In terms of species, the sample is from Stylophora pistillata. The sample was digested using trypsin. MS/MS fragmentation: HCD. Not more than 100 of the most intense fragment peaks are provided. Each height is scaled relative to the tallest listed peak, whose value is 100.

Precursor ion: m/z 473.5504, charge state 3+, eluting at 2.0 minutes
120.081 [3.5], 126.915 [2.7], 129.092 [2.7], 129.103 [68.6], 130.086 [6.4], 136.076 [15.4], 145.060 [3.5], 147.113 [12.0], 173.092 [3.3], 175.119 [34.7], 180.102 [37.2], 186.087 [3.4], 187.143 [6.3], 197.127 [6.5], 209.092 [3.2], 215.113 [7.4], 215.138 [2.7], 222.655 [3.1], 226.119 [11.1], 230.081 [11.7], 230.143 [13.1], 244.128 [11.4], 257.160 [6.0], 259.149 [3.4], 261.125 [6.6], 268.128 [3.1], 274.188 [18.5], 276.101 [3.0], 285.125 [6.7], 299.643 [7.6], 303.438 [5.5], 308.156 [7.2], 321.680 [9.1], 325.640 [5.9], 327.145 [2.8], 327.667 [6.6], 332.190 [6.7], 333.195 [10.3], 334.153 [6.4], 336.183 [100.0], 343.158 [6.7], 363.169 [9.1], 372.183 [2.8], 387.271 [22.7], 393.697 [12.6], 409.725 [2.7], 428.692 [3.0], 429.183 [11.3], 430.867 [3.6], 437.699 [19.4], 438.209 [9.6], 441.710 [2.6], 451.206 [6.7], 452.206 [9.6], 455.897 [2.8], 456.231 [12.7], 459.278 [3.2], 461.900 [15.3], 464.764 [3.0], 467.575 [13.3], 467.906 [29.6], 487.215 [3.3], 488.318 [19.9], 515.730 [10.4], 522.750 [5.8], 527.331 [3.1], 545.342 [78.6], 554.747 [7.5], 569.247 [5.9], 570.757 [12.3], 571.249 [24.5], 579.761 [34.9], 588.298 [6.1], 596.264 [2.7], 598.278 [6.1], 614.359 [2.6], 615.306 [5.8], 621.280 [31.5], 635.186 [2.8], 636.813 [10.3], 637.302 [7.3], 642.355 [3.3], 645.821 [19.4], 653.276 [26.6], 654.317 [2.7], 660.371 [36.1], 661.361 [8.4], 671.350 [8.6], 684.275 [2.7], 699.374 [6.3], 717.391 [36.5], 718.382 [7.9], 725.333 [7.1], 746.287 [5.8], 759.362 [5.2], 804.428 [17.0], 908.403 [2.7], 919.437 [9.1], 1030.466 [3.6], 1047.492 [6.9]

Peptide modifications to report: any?
Yes, this peptide has oxidation on M2.

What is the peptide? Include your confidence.
1. IM(ox)QEDDPDRQR [0.99]

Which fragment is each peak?
175.119 → y1
197.127 → b2-CH4SO
230.143 → y3^2
261.125 → b2
327.667 → y5-NH3^2
336.183 → y5^2
393.697 → y6^2
451.206 → y7^2
459.278 → y3
515.730 → y8^2
570.757 → y9-H2O^2
571.249 → y9-NH3^2
579.761 → y9^2
621.280 → y10-CH4SO^2
653.276 → y10^2
671.350 → y5
1030.466 → y8